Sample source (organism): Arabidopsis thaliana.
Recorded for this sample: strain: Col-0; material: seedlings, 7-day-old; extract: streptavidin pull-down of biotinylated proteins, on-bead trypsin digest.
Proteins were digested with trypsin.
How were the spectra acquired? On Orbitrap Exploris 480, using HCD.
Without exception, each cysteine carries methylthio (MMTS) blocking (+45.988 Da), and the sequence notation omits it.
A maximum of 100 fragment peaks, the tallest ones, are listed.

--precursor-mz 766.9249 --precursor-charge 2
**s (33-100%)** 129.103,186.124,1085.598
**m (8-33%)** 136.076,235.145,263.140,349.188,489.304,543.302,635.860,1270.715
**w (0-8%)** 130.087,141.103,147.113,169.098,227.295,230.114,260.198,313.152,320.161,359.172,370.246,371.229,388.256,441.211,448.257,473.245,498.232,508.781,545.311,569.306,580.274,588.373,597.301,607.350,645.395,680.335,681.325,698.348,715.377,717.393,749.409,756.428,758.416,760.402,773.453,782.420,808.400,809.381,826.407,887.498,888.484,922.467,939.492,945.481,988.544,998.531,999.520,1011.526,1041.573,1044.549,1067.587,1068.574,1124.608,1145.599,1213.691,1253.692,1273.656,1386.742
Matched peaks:
ion	m/z
y1	147.11
y2	260.20
y3	388.26
y4	489.30
y5	588.37
y6	645.40
y7	773.45
y8	887.50
y9	988.54
y10	1085.60
y10++	543.30
y11	1213.69
y11++	607.35
y12	1270.72
y12++	635.86
y13++	717.39
b2	263.14
b3	320.16
b4	448.26
b5	545.31
b7	760.40
b9	945.48
b9++	473.25
b10	1044.55
b11	1145.60
b12	1273.66
b13	1386.74
y1-H2O	129.10
y1-NH3	130.09
y3-H2O	370.25
y3-NH3	371.23
y7-NH3	756.43
y10-H2O	1067.59
y10-NH3	1068.57
y12-NH3	1253.69
a2	235.15
precursor-NH3++	758.42
GK internal	186.12
TQ internal	230.11
PTN internal	313.15
YGK internal	349.19
PTNQ internal	441.21
PTNQG internal	498.23
PTNQGV internal	597.30
immonium Y	136.08
Assignment: VYGKPTNQGVTQLK, confident
Elemental formula: C68H113N19O21
Intensity explained: 92%
Cleavages seen: 13 of 13
Neutral mass: 1531.835 Da
Cleavage: one end was not made by the enzyme
Stretches of unproven order: none